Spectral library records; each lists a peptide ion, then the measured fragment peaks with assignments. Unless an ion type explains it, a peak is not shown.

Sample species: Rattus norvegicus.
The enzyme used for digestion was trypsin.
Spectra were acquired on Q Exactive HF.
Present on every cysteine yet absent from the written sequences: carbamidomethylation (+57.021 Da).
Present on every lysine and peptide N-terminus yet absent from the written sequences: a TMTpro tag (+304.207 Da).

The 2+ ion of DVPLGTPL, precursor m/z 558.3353
211.14 [18] "y(2)-18"
229.15 [999] "y(2)"
268.17 [22] "int PLG"
305.21 [48] "whole tag"
369.21 [66] "y(4)-18"
420.24 [429] "b(1)"
491.31 [91] "a(2)"
519.31 [686] "b(2)"
579.35 [17] "y(6)-18"
616.36 [131] "b(3)"
701.45 [82] "a(4)"
729.45 [183] "b(4)"
786.47 [230] "b(5)"
859.52 [67] "a(6)"
869.50 [85] "b(6)-18"
887.51 [69] "b(6)"
How sure: confident

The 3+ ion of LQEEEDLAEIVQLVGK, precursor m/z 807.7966
185.13 [15] "int LA"
185.16 [25] "int IV-28"
201.09 [79] "int AE"
213.16 [23] "int IV"
214.15 [24] "int QL-28"
215.14 [19] "int EI-28"
228.13 [50] "int VQ"
242.15 [20] "int QL"
243.13 [18] "int EI"
245.08 [37] "int ED"
259.09 [17] "int EE"
305.21 [35] "whole tag"
314.17 [37] "int LAE"
341.22 [49] "int IVQ"
356.11 [14] "int EED-18"
374.12 [22] "int EED"
418.30 [80] "b(1)"
429.20 [12] "int EDLA"
451.32 [141] "y(1)"
503.16 [23] "int EEED"
508.34 [585] "y(2)"
546.36 [116] "b(2)"
607.41 [414] "y(3)"
675.40 [132] "b(3)"
720.49 [177] "y(4)"
804.44 [201] "b(4)"
831.53 [56] "y(5)-17"
848.55 [99] "y(5)"
933.48 [169] "b(5)"
947.62 [62] "y(6)"
1030.50 [82] "b(6)-18"
1048.51 [999] "b(6)"
1133.60 [23] "a(7)"
1143.58 [35] "b(7)-18"
1161.60 [508] "b(7)"
1214.62 [28] "b(8)-18"
1232.63 [434] "b(8)"
1333.68 [15] "a(9)"
1343.66 [23] "b(9)-18"
1361.68 [437] "b(9)"
1456.75 [14] "b(10)-18"
1474.76 [76] "b(10)"
1573.83 [37] "b(11)"
1814.97 [27] "b(13)"
How sure: confident

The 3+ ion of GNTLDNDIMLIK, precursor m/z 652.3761
201.12 [25] "int LD-28"
217.14 [68] "int IM-28"
229.12 [29] "int LD"
230.08 [81] "int DN"
245.13 [33] "int IM"
305.21 [60] "whole tag"
345.10 [110] "int DND"
362.24 [26] "b(1)"
451.32 [571] "y(1)"
458.19 [26] "int LDND"
476.28 [89] "b(2)"
549.33 [46] "a(3)"
559.32 [77] "b(3)-18"
564.40 [475] "y(2)"
577.33 [409] "b(3)"
662.42 [41] "a(4)"
672.40 [43] "b(4)-18"
677.49 [246] "y(3)"
690.41 [336] "b(4)"
788.41 [20] "b(5)-17"
805.44 [254] "b(5)"
808.53 [236] "y(4)"
919.48 [53] "b(6)"
1017.48 [89] "b(7)-17"
1034.51 [999] "b(7)"
1130.57 [19] "b(8)-17"
1147.59 [115] "b(8)"
1278.63 [44] "b(9)"
How sure: confident